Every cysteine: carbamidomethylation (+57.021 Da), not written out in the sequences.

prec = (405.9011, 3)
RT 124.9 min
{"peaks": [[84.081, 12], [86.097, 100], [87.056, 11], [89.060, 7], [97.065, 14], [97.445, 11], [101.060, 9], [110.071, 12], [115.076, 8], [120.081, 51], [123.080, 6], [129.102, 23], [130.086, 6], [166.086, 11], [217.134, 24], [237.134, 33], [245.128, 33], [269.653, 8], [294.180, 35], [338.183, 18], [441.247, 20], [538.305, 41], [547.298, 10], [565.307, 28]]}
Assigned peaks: y2 at 294.180 | y3 at 441.247 | y4 at 538.305 | y4^2 at 269.653 | b2 at 237.134 | b3 at 338.183 | b5 at 565.307 | y1-H2O at 129.102 | y1-NH3 at 130.086 | b4-H2O^2 at 217.134 | b5-H2O at 547.298 | internal-PF at 245.128 | imm(K-NH3) at 84.081 | imm(L/I) at 86.097 | imm(N) at 87.056 | imm(H) at 110.071 | imm(F) at 120.081
Proposed peptide: VHTINLPFFK (confidence 0.99)
Modified residues: none
Precursor neutral mass: 1214.681 Da
Cleavage: one end was not made by the enzyme

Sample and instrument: Proteins were digested with trypsin. What were the spectra measured on? Q Exactive Plus.